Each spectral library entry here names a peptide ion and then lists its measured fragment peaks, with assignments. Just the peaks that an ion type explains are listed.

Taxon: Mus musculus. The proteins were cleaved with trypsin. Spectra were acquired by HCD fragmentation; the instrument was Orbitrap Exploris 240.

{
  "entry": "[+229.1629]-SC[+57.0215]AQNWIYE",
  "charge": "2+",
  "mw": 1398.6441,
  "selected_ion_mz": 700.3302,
  "peak_mz": [133.0430, 136.0757, 148.0605, 159.0916, 230.1699, 311.1238, 317.2021, 477.2328, 520.2760, 548.2703, 648.3340, 676.3286, 762.3766, 790.3715, 948.4557, 976.4512],
  "RelativeIntensity": [6, 78, 8, 66, 54, 22, 4, 12, 7, 24, 7, 40, 14, 100, 25, 30],
  "ion": ["immonium C(cam)", "immonium Y", "y_1", "immonium W", "whole tag", "y_2", "b_1", "b_2", "a_3", "b_3", "a_4", "b_4", "a_5", "b_5", "a_6", "b_6"]
}
Confidence: 0.99

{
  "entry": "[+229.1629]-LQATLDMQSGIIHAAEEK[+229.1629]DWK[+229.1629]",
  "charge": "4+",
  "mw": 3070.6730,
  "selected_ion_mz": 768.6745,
  "peak_mz": [110.0710, 230.1695, 343.2533, 376.2750, 471.3129, 524.6230, 542.3491, 562.3538, 643.3966, 682.3836, 717.9022, 756.4805, 786.4313, 842.9753, 871.5071, 971.5438, 1002.5483, 1274.6587, 1387.7498],
  "RelativeIntensity": [59, 100, 14, 87, 9, 13, 13, 26, 20, 29, 46, 13, 45, 22, 63, 14, 20, 20, 10],
  "ion": ["immonium H", "whole tag", "b_1", "y_1", "b_2", "y_9^3", "b_3", "y_2", "b_4", "y_7^2", "y_8^2", "b_5", "y_9^2", "y_10^2", "b_6", "y_13^2", "b_7", "b_10", "b_11"]
}
Confidence: 0.99

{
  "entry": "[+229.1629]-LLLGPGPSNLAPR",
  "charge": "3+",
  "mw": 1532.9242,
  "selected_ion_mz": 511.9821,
  "peak_mz": [175.1187, 212.1026, 230.1697, 255.1449, 272.1713, 315.2592, 343.2084, 343.2540, 428.3427, 456.2953, 456.3376, 569.4217, 570.3349, 626.4429, 657.3667, 736.4046, 754.4193, 780.5161, 811.4410],
  "RelativeIntensity": [16, 10, 68, 20, 13, 11, 23, 40, 9, 14, 64, 34, 19, 100, 41, 8, 38, 25, 37],
  "ion": ["y_1", "internal GPG", "whole tag", "y_2-NH3", "y_2", "a_1", "y_3", "b_1", "a_2", "y_4", "b_2", "b_3", "y_5", "b_4", "y_6", "y_7-H2O", "y_7", "b_6", "y_8"]
}
Confidence: 0.99

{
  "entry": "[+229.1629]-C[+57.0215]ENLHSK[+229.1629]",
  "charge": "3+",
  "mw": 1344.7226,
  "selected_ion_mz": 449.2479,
  "peak_mz": [110.0711, 223.1549, 225.0979, 230.1698, 251.1504, 291.6811, 300.6866, 362.2065, 376.2753, 390.2004, 442.2182, 443.2441, 445.2963, 463.3072, 485.7343, 491.2476, 519.2427, 582.3552, 600.3659, 605.2910, 615.2750, 616.2608, 633.2853, 718.3742, 746.3692, 883.4258],
  "RelativeIntensity": [100, 2, 2, 19, 2, 10, 13, 3, 20, 12, 1, 8, 3, 73, 2, 4, 21, 4, 18, 11, 1, 1, 68, 19, 25, 1],
  "ion": ["immonium H", "y_2-H2O^2", "internal HS", "whole tag", "internal LH", "y_3-H2O^2", "y_3^2", "a_1", "y_1", "b_1", "b_5^2", "precursor-H2O^3", "y_2-H2O", "y_2", "b_6^2", "a_2", "b_2", "y_3-H2O", "y_3", "a_3", "b_3-H2O", "b_3-NH3", "b_3", "a_4", "b_4", "b_5"]
}
Confidence: 0.99

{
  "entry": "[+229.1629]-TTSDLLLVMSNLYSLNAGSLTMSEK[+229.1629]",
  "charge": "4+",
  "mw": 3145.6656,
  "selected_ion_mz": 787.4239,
  "peak_mz": [136.0753, 186.0869, 200.1390, 202.0820, 213.1595, 219.0794, 228.1335, 230.1695, 231.1159, 315.1663, 331.2178, 333.1219, 346.1764, 376.2751, 391.1978, 446.2064, 505.3174, 574.3382, 592.3492, 634.3227, 723.3892, 747.4069, 824.4368, 832.4979, 860.4913, 937.5222, 973.5744, 1024.5549, 1063.5665, 1072.6429, 1081.5767, 1152.6143, 1203.6838, 1248.6547, 1266.6561, 1466.7770],
  "RelativeIntensity": [12, 4, 4, 7, 3, 3, 5, 13, 3, 5, 4, 5, 3, 32, 4, 4, 24, 3, 71, 36, 40, 68, 42, 5, 100, 6, 59, 5, 4, 24, 13, 4, 6, 3, 6, 4],
  "ion": ["immonium Y", "internal NA", "internal NL-CO", "internal SN", "internal LV", "internal MS", "internal NL", "whole tag", "internal VM", "internal SNL", "b_1", "internal MSN", "internal LTM", "y_1", "internal NLY", "internal MSNL", "y_2", "y_3-H2O", "y_3", "b_4", "y_4", "b_5", "y_5", "a_6", "b_6", "y_6", "b_7", "y_7", "y_8-H2O", "b_8", "y_8", "y_9", "b_9", "y_10-H2O", "y_10", "y_12"]
}
Confidence: 0.99